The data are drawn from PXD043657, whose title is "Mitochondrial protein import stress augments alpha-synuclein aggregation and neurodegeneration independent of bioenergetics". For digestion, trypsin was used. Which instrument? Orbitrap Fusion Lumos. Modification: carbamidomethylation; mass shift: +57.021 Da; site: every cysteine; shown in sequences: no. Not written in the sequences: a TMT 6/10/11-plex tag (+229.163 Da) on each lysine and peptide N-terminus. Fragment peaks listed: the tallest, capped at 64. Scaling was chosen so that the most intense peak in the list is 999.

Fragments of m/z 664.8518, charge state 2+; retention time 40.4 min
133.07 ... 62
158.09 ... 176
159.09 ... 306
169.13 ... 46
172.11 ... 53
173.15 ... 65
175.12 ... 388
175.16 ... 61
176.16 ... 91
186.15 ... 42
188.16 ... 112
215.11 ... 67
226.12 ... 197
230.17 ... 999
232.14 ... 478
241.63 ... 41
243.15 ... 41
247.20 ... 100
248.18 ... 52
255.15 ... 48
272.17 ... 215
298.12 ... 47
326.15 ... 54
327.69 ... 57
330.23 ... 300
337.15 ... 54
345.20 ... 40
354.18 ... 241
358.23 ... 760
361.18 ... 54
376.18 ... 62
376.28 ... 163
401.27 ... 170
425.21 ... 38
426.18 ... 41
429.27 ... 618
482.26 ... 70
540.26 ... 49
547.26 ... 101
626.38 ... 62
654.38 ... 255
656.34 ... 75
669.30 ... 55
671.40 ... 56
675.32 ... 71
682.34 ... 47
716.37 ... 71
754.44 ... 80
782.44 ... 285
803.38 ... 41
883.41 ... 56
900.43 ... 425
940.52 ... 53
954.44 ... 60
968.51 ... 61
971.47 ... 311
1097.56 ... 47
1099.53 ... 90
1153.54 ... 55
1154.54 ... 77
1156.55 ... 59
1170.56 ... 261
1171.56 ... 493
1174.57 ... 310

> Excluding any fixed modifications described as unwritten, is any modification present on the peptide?
None.

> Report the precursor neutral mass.
From (m/z − 1.00728) × 2 we get 1327.689 Da.

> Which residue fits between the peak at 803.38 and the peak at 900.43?
Observed difference: 97.05. Matching residue: proline (P). Residue mass: 97.05.

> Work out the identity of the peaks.
175.12 (y1+), 232.14 (y2+), 361.18 (y3+), 547.26 (y4+), 675.32 (y5+), 803.38 (y6+), 900.43 (y7+), 971.47 (y8+), 358.23 (b1+), 429.27 (b2+), 654.38 (b4+), 782.44 (b5+), 968.51 (b6+), 1097.56 (b7+), 158.09 (y1-NH3+), 215.11 (y2-NH3+), 883.41 (y7-NH3+), 954.44 (y8-NH3+), 330.23 (a1+), 401.27 (a2+), 626.38 (a4+), 754.44 (a5+), 940.52 (a6+), 656.34 (parent-NH3++), 226.12 (internal-PQ), 354.18 (internal-PQQ), 425.21 (internal-APQQ), 540.26 (internal-PQQW), 669.30 (internal-PQQWE), 159.09 (imm. W), 230.17 (cleaved tag)

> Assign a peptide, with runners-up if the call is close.
QAPQQWEGR (0.99)

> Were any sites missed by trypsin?
It has none.

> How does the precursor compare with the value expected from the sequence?
The mass error is +4.1 ppm, as the calculated m/z is 664.8491.